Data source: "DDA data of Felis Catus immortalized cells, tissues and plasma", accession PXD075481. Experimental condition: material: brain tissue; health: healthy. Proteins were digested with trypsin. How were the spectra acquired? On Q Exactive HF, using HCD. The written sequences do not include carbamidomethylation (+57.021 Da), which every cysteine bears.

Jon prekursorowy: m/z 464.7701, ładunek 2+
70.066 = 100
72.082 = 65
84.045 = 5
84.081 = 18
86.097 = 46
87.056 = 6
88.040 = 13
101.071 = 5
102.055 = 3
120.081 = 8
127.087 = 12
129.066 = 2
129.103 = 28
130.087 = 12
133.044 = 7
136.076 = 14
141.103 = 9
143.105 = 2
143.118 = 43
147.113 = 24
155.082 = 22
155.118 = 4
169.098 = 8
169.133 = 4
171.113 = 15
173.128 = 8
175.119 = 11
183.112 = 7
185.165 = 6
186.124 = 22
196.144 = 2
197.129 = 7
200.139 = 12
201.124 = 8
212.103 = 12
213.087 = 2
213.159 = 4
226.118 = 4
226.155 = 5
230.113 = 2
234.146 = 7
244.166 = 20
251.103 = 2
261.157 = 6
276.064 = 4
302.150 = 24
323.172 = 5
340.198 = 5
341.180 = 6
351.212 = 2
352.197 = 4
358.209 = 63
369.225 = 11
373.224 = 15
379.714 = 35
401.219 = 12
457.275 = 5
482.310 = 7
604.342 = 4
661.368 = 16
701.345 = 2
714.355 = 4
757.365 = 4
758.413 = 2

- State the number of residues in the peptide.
  9 amino acid residues.

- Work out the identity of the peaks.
  147.113 = y1, 261.157 = y2, 358.209 = y3, 457.275 = y4, 604.342 = y5, 661.368 = y6, 758.413 = y7, 379.714 = y7^2+, 171.113 = b2, 129.103 = y1-H2O, 130.087 = y1-NH3, 340.198 = y3-H2O, 341.180 = y3-NH3, 143.118 = a2, 127.087 = internal-PG-CO, 141.103 = internal-AP-CO, 155.082 = internal-PG, 169.098 = internal-AP, 169.133 = internal-VP-CO, 197.129 = internal-VP, 212.103 = internal-PN, 226.118 = internal-APG, 302.150 = internal-PGF, 401.219 = internal-PGFV, 70.066 = imm. P, 72.082 = imm. V, 84.081 = imm. K-NH3, 87.056 = imm. N, 120.081 = imm. F

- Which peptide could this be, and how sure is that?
  VAPGFVPNK, high

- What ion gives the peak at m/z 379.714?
  For m/z 379.714, the assignment is y7^2+: the last 7 residues (PGFVPNK), charge 2+.

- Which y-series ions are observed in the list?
  y1, y2, y3, y4, y5, y6 and y7.